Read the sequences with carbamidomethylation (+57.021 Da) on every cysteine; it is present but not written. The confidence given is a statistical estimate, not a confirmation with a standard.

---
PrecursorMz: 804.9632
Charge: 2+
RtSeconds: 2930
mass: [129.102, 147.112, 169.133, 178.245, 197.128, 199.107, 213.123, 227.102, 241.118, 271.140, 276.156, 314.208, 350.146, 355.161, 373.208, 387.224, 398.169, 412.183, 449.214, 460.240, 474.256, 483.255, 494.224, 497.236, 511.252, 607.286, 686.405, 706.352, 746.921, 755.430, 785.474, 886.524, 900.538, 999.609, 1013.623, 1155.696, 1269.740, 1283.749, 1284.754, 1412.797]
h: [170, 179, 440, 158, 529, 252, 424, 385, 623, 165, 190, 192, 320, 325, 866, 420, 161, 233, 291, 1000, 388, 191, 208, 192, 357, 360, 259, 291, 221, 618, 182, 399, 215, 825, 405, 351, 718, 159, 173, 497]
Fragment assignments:
147.112	y1 +K
276.156	y2 +E
373.208	y3 +P
460.240	y4 +S
686.405	y6 +LI
785.474	y7 +V
886.524	y8 +T
999.609	y9 +L
1155.696	y11 +GV
1269.740	y12 +N
1412.797	y13 +E[+14.0157]
755.430	y14²⁺ +P
197.128	b2 +VP
511.252	b5 +E[+14.0157]NG
129.102	y1-H2O
746.921	y14-NH3²⁺
494.224	b5-NH3
169.133	a2
483.255	a5
199.107	PE-CO internal
213.123	PE[+14.0157]-CO internal
227.102	PE internal
241.118	PE[+14.0157] internal
271.140	NGV internal
314.208	VLT internal
355.161	PE[+14.0157]N internal
412.183	PE[+14.0157]NG internal
Proposed peptides:
1. VPE[+14.0157]NGVLTVLISPEK | 0.90
Mods: methylation on E3
Elemental formula: C73H125N17O23
Theoretical neutral mass: 1607.9134 Da
Mass error: -1.0 ppm
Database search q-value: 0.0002
Measured neutral mass: 1607.912 Da
Residues the ladder does not order: none

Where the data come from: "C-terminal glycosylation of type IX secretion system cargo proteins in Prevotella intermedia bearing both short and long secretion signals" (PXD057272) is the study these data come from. The biological source of the sample is Prevotella intermedia ATCC 25611 = DSM 20706. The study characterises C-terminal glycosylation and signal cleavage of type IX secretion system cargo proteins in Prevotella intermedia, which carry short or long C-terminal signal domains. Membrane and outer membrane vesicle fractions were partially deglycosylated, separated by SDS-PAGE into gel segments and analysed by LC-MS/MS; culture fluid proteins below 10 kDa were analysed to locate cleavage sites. Recorded for this sample: strain: ATCC 25611; medium: brain-heart infusion and tryptic soy broth with hemin, vitamin K and cysteine; time: 24 h growth. The digest was prepared with trypsin. The peptides were measured on Orbitrap Fusion Lumos.